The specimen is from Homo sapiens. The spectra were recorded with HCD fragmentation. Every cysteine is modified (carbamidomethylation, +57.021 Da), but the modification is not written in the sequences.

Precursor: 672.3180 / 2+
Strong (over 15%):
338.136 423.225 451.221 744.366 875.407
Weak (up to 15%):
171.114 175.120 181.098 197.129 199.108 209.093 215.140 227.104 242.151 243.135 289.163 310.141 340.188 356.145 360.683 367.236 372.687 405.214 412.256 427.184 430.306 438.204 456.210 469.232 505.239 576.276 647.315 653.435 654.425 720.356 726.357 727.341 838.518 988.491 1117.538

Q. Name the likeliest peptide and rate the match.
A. EPEIMPAATDNR
Match confidence: very high

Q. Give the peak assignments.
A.
m/z 175.120: y1+
m/z 289.163: y2+
m/z 505.239: y4+
m/z 576.276: y5+
m/z 647.315: y6+
m/z 744.366: y7+
m/z 372.687: y7++
m/z 875.407: y8+
m/z 438.204: y8++
m/z 988.491: y9+
m/z 1117.538: y10+
m/z 227.104: b2+
m/z 356.145: b3+
m/z 469.232: b4+
m/z 726.357: y7-H2O+
m/z 727.341: y7-NH3+
m/z 209.093: b2-H2O+
m/z 338.136: b3-H2O+
m/z 451.221: b4-H2O+
m/z 199.108: a2+
m/z 215.140: int EI-CO
m/z 243.135: int EI
m/z 340.188: int PEI
m/z 456.210: int PAATD